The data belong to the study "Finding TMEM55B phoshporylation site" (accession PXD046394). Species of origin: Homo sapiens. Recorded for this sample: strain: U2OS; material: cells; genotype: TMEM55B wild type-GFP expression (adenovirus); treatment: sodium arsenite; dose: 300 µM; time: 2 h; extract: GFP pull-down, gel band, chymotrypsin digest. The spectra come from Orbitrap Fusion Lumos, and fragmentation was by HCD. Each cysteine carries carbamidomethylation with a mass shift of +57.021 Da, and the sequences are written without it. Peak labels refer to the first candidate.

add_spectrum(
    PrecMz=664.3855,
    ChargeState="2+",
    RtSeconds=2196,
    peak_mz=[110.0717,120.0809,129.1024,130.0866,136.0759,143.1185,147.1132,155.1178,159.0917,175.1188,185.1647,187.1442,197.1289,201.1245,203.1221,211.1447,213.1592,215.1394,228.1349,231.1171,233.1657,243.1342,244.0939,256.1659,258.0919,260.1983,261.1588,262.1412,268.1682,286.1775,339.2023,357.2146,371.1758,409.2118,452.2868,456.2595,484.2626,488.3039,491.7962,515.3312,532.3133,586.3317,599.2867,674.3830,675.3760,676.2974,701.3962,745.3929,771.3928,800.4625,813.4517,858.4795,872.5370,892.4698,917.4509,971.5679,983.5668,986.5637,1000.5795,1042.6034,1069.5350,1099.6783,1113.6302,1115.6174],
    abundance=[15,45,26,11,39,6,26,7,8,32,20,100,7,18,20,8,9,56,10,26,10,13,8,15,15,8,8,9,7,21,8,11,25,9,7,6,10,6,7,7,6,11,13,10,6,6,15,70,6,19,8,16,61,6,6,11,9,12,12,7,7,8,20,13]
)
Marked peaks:
* 147.1132 = y1 +K
* 262.1412 = y2 +D
* 488.3039 = y4 +LL
* 745.3929 = y6 +PC
* 858.4795 = y7 +L
* 971.5679 = y8 +L
* 1042.6034 = y9 +A
* 1113.6302 = y10 +A
* 215.1394 = b2 +TI
* 286.1775 = b3 +A
* 357.2146 = b4 +A
* 129.1024 = y1-H2O
* 130.0866 = y1-NH3
* 197.1289 = b2-H2O
* 268.1682 = b3-H2O
* 339.2023 = b4-H2O
* 452.2868 = b5-H2O
* 187.1442 = a2
* 256.1659 = IAA internal
* 371.1758 = LPC internal
* 484.2626 = LLPC internal
* 599.2867 = PCLLD internal
Putative peptide: TIAALLPCLLDK
Match probability: 99%
Formula: C60H106N14O17S | Calculated mass: 1326.7581 Da | Mass error: -1.3 ppm | Matched intensity: 46% | Bonds covered: 8 of 11 | Protein's organism: Homo sapiens | Precursor neutral mass: 1326.756 Da